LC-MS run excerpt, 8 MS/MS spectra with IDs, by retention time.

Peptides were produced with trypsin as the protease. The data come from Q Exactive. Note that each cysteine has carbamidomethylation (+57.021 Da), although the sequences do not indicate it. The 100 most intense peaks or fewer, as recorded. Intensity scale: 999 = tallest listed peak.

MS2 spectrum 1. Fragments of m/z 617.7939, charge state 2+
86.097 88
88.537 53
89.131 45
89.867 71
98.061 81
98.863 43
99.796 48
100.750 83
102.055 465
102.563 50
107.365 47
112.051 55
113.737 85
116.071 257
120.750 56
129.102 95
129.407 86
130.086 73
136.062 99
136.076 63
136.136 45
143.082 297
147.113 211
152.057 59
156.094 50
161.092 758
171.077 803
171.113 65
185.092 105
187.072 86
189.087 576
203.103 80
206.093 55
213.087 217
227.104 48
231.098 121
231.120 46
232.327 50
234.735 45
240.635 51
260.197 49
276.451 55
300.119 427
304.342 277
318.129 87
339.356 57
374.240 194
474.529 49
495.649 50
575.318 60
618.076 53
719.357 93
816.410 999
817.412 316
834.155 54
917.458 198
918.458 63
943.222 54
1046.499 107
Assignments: 147.113 [y1], 260.197 [y2], 374.240 [y3], 719.357 [y6], 816.410 [y7], 917.458 [y8], 1046.499 [y9], 189.087 [b2], 318.129 [b3], 129.102 [y1-H2O], 130.086 [y1-NH3], 171.077 [b2-H2O], 300.119 [b3-H2O], 161.092 [a2], 203.103 [internal TE-CO], 213.087 [internal TE-H2O], 231.098 [internal TE], 86.097 [L/I immonium], 102.055 [E immonium], 817.412 [y7 13C], 918.458 [y8 13C]
Suggested sequence: STETPTEDNLK - 99%
Bonds covered: 7 of 10

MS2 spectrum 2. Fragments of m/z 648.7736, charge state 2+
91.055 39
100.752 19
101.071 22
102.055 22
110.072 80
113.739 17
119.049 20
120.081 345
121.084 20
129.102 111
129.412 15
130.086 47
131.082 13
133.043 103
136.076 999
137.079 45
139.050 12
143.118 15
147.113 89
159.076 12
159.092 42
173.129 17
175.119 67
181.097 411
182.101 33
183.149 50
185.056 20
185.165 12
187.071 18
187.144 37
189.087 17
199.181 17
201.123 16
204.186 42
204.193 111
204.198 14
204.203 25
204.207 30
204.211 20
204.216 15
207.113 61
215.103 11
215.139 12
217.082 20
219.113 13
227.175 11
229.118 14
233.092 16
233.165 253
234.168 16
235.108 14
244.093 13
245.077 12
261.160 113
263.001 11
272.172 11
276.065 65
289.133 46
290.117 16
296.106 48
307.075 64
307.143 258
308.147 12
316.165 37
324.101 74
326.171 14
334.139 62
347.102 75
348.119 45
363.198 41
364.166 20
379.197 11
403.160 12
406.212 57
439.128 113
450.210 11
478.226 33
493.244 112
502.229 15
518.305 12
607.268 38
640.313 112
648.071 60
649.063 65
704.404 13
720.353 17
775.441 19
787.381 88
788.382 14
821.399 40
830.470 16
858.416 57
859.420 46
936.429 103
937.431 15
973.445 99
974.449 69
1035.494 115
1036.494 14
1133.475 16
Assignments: 147.113 [y1], 307.143 [y2], 406.212 [y3], 493.244 [y4], 640.313 [y5], 787.381 [y6], 858.416 [y7], 973.445 [y8], 1133.475 [y9], 324.101 [b2], 439.128 [b3], 129.102 [y1-H2O], 130.086 [y1-NH3], 289.133 [y2-H2O], 290.117 [y2-NH3], 478.226 [y8-H2O++], 296.106 [a2], 159.076 [internal DA-CO], 187.071 [internal DA], 207.113 [internal FS-CO], 219.113 [internal AF], 235.108 [internal FS], 276.065 [internal CD], 334.139 [internal DAF], 347.102 [internal CDA], 120.081 [F immonium], 133.043 [C(cam) immonium], 136.076 [Y immonium], 121.084 [F immonium 13C], 137.079 [Y immonium 13C], 308.147 [y2 13C], 788.382 [y6 13C], 859.420 [y7 13C], 974.449 [y8 13C]
Suggested sequence: YCDAFFSVCK - 99%
Bonds covered: 9 of 9

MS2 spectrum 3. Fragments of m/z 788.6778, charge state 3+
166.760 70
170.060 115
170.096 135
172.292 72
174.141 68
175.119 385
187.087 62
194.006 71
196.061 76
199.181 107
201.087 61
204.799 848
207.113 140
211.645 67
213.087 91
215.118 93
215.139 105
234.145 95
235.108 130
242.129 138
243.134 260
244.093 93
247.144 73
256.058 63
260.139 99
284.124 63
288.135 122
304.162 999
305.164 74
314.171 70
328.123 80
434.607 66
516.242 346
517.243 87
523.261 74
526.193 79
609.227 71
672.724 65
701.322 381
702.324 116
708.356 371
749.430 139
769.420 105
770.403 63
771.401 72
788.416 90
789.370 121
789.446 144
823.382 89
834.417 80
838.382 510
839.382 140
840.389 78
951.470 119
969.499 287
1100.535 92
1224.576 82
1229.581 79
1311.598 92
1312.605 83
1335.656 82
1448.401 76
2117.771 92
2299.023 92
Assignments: 175.119 [y1], 304.162 [y2], 516.242 [y4], 701.322 [y6], 838.382 [y7], 951.470 [y8], 1224.576 [y10], 1311.598 [y11], 288.135 [b2], 260.139 [a2], 305.164 [y2 13C], 517.243 [y4 13C], 702.324 [y6 13C], 839.382 [y7 13C], 840.389 [y7 13C2], 1312.605 [y11 13C]
Suggested sequence: WTDGTDVDYSSWLHGQPDER - 90%
Bonds covered: 9 of 19

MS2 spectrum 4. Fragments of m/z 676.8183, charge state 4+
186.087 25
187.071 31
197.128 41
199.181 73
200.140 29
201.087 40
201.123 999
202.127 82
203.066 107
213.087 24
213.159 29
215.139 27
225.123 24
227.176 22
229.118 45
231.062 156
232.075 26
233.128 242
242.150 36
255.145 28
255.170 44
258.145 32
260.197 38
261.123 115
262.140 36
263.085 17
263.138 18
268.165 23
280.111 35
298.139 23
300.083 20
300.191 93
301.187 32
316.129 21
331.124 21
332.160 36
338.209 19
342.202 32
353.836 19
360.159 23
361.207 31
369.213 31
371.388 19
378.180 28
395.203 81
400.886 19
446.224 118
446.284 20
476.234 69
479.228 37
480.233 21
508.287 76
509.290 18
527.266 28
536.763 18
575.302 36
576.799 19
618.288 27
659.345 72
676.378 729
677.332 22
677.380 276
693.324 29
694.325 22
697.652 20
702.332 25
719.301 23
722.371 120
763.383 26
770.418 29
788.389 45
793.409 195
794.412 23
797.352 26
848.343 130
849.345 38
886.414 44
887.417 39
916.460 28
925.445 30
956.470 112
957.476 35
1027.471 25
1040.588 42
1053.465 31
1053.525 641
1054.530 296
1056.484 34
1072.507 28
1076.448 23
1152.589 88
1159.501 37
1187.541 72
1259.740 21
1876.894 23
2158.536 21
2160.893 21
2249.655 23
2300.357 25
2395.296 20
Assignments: 262.140 [y2], 446.224 [y4], 659.345 [y6], 788.389 [y7], 925.445 [y8], 1072.507 [y9], 536.763 [y9++], 1187.541 [y10], 231.062 [b2], 719.301 [b6], 360.159 [b6++], 848.343 [b7], 1076.448 [b9], 300.083 [b3-H2O], 203.066 [a2], 849.345 [b7 13C]
Suggested sequence: DDSSKWEIDSAGILDFHEGRPSDK - 90%
Bonds covered: 11 of 23

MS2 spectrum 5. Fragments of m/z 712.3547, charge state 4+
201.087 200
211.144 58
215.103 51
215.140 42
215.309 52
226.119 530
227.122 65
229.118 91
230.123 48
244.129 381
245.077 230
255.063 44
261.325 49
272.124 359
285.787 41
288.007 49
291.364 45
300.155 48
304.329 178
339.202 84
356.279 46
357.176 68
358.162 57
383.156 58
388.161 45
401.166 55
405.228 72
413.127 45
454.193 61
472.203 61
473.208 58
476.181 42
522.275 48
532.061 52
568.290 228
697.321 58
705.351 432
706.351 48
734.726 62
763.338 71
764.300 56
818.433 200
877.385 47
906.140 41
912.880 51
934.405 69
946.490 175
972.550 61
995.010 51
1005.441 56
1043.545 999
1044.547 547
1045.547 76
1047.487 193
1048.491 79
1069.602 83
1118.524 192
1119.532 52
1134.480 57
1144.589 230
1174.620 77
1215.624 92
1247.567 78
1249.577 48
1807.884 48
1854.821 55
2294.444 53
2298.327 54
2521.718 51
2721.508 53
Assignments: 405.228 [y3], 568.290 [y4], 705.351 [y5], 818.433 [y6], 946.490 [y7], 1043.545 [y8], 522.275 [y8++], 1144.589 [y9], 1215.624 [y10], 272.124 [b3], 401.166 [b4], 472.203 [b5], 383.156 [b4-H2O], 454.193 [b5-H2O], 244.129 [a3], 201.087 [internal EA], 226.119 [internal PQ], 229.118 [internal VE], 300.155 [internal VEA], 339.202 [internal PQL], 357.176 [internal GVEA], 227.122 [internal PQ 13C], 706.351 [y5 13C], 1044.547 [y8 13C], 1045.547 [y8 13C2]
Suggested sequence: DGVEALGGSFHDYGILATPQLHYMVR - 90%
Bonds covered: 11 of 25

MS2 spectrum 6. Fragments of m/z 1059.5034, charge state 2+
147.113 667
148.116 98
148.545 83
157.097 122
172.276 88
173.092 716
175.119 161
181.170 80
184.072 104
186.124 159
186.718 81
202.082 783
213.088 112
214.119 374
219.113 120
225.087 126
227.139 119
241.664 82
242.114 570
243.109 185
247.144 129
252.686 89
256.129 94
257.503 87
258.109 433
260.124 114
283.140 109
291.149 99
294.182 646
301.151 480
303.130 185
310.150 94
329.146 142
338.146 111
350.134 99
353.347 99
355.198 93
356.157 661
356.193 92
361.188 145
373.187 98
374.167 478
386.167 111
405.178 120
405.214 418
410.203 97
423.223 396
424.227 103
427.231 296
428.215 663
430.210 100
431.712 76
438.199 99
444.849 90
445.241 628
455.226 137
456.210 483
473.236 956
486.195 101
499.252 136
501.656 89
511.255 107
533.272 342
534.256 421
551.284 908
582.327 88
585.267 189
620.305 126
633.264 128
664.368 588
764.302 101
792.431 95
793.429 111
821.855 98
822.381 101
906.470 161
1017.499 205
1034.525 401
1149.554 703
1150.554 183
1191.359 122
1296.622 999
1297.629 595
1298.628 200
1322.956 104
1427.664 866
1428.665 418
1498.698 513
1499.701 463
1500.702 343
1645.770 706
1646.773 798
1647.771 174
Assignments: 147.113 [y1], 294.182 [y2], 423.223 [y3], 551.284 [y4], 664.368 [y5], 792.431 [y6], 906.470 [y7], 1034.525 [y8], 1149.554 [y9], 1296.622 [y10], 1427.664 [y11], 1498.698 [y12], 1645.770 [y13], 173.092 [b2], 260.124 [b3], 374.167 [b4], 473.236 [b5], 620.305 [b6], 822.381 [b8], 405.214 [y3-H2O], 533.272 [y4-H2O], 534.256 [y4-NH3], 1017.499 [y8-NH3], 242.114 [b3-H2O], 356.157 [b4-H2O], 455.226 [b5-H2O], 456.210 [b5-NH3], 445.241 [a5], 184.072 [internal SN-H2O], 186.124 [internal NV-CO], 202.082 [internal SN], 214.119 [internal NV], 219.113 [internal FA], 243.109 [internal QN], 247.144 [internal VF], 258.109 [internal QE], 283.140 [internal SNV-H2O], 301.151 [internal SNV], 303.130 [internal TSN], 356.193 [internal NQI], 361.188 [internal NVF], 405.178 [internal QEF], 486.195 [internal DQNQ], 499.252 [internal QIQE], 148.116 [y1 13C], 424.227 [y3 13C], 1150.554 [y9 13C], 1297.629 [y10 13C], 1298.628 [y10 13C2], 1428.665 [y11 13C], 1499.701 [y12 13C], 1500.702 [y12 13C2], 1646.773 [y13 13C], 1647.771 [y13 13C2]
Suggested sequence: ATSNVFAMFDQNQIQEFK - 99%
Bonds covered: 16 of 17

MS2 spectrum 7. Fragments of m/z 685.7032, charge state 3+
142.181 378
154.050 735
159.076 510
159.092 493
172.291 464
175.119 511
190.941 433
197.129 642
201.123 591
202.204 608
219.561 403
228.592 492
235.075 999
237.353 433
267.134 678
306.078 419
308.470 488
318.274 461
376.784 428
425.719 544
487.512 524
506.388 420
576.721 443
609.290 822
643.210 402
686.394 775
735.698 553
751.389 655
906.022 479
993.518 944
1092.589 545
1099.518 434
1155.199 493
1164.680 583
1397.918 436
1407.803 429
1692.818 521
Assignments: 175.119 [y1], 751.389 [y6], 993.518 [y8], 1092.589 [y9], 609.290 [b4], 425.719 [b6++], 159.092 [W immonium]
Suggested sequence: RWEHLQLVLEVMQFAR - 90%
Bonds covered: 6 of 15

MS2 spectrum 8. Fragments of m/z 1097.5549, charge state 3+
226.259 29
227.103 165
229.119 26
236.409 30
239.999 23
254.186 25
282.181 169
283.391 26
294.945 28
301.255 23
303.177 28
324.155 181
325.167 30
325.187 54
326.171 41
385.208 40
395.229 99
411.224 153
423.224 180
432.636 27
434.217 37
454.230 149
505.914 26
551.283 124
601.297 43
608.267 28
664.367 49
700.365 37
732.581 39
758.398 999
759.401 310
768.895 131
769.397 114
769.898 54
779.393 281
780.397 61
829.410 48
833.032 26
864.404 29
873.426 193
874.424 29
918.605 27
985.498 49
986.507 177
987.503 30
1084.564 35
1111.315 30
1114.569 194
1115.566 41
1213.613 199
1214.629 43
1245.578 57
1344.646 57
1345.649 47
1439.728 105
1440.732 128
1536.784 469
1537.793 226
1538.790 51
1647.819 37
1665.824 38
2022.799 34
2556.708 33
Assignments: 303.177 [y2], 434.217 [y3], 758.398 [y6], 873.426 [y7], 986.507 [y8], 1114.569 [y9], 1439.728 [y12], 1536.784 [y13], 768.895 [y13++], 1665.824 [y14], 385.208 [b4], 985.498 [b9], 1084.564 [b10], 1213.613 [b11], 1344.646 [b12], 1647.819 [y14-H2O], 227.103 [internal EP], 229.119 [internal VE], 282.181 [internal PAL], 324.155 [internal EPP], 325.187 [internal PNL], 326.171 [internal PEV], 411.224 [internal PALE], 423.224 [internal PPEV], 454.230 [internal PNLE], 551.283 [internal PPEVQ], 601.297 [internal PNLEF], 664.367 [internal PPEVQL], 700.365 [internal PNLEFV], 759.401 [y6 13C], 769.397 [y13++ 13C], 769.898 [y13++ 13C2], 874.424 [y7 13C], 987.503 [y8 13C], 1115.566 [y9 13C], 1345.649 [b12 13C], 1440.732 [y12 13C], 1537.793 [y13 13C], 1538.790 [y13 13C2]
Suggested sequence: LVGDPNLEFVEMPALEPPEVQLDPNLMQR - 99%
Bonds covered: 14 of 28